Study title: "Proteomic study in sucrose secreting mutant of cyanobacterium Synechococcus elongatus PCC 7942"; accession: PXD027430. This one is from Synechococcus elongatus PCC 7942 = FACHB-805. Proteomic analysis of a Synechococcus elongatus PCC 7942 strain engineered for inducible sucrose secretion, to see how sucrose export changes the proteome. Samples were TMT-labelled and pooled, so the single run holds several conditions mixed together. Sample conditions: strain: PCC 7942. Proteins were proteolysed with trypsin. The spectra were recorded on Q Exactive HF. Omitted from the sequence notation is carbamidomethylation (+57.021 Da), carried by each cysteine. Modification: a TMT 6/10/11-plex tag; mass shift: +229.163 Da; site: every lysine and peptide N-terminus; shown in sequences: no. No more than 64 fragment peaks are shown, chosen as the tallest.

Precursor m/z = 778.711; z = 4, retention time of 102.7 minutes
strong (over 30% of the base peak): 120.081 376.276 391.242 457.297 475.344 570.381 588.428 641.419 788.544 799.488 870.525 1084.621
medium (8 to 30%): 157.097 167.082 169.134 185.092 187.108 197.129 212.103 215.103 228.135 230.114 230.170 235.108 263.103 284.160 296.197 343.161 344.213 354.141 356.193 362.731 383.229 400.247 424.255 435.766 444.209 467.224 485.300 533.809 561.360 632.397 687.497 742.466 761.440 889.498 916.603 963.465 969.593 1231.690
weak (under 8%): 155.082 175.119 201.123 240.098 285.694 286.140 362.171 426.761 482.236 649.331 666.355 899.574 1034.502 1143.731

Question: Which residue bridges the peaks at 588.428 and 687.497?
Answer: Difference 99.069, in line with valine (V) (residue mass 99.068).

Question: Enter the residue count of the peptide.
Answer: 25 residues.

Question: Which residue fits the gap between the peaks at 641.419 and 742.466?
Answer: A gap of 101.047 fits threonine (T), residue mass 101.048.

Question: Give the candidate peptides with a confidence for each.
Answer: NILATGAVDFVSPVVQQNLQTVLVK
ID confidence: very strong, 99%

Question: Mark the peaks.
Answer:
120.081 → immonium F
157.097 → SP-CO internal
167.082 → SP-H2O internal
169.134 → PV-CO internal
185.092 → SP internal
187.108 → VS internal
197.129 → PV internal
201.123 → TV internal
212.103 → QT-H2O internal
215.103 → VD internal
228.135 → VQ internal
230.114 → QT internal
230.170 → intact tag
235.108 → DF-CO internal
263.103 → DF internal
284.160 → VSP internal
286.140 → AVD internal
296.197 → PVV internal
343.161 → GAVD internal
344.213 → b1
356.193 → VQQ internal
362.171 → VDF internal
376.276 → y1
383.229 → VSPV internal
424.255 → PVVQ internal
457.297 → b2
475.344 → y2
570.381 → b3
588.428 → y3
641.419 → b4
666.355 → PVVQQN internal
687.497 → y4
742.466 → b5
788.544 → y5
799.488 → b6
870.525 → b7
899.574 → y6-NH3
916.603 → y6
969.593 → b8
1084.621 → b9
1143.731 → y8
1231.690 → b10

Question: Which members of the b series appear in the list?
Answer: b1, b2, b3, b4, b5, b6, b7, b8, b9 and b10.